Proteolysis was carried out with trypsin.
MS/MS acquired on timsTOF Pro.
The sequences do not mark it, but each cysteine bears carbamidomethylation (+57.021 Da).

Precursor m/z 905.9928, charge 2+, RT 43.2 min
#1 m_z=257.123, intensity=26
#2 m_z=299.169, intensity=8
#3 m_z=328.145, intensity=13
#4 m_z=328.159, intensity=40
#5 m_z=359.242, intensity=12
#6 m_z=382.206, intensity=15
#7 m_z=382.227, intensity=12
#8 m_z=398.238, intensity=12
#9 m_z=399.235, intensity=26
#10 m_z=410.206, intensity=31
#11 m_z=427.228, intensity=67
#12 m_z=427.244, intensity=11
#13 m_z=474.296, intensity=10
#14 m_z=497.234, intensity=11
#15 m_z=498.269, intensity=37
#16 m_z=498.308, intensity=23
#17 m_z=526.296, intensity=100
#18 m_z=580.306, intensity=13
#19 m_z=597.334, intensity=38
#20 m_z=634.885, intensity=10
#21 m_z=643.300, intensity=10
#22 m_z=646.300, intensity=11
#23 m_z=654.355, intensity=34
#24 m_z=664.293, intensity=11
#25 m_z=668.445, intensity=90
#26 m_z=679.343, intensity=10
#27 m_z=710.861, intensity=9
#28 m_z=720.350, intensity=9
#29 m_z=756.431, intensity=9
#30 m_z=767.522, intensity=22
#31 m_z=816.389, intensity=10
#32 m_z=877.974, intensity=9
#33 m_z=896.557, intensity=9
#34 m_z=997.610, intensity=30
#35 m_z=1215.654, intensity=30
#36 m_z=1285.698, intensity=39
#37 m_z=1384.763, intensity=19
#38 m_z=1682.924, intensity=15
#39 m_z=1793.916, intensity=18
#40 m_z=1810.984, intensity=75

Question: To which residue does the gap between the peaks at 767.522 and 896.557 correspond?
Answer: Here the gap is 129.035, a match for glutamate (E) with its residue mass of 129.043.

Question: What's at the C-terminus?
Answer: R = arginine.

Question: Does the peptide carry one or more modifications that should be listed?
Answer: None to report.

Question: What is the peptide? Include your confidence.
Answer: GAQAVVAGCTEVPLVLAR
ID confidence: near certain
Next best: none in contention

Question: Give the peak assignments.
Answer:
359.24: y3
668.45: y6
767.52: y7
896.56: y8
997.61: y9
1285.70: y12
1384.76: y13
1682.92: y16
257.12: b3
328.16: b4
427.23: b5
526.30: b6
597.33: b7
654.36: b8
410.21: b5-NH3
580.31: b7-NH3
399.24: a5
1810.98: parent
299.17: int QAV
398.24: int QAVV

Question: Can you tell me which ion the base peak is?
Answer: You are looking at b6 at m/z 526.296, which corresponds to the first 6 residues (GAQAVV), charge 1+.

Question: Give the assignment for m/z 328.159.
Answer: The identity of the m/z 328.159 peak is b4: the first 4 residues (GAQA), charge 1+.

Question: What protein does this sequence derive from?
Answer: Aspartate racemase (CCNA_02113, A0A0H3C877), residues 180 to 197.

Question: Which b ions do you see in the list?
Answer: b3, b4, b5, b6, b7 and b8.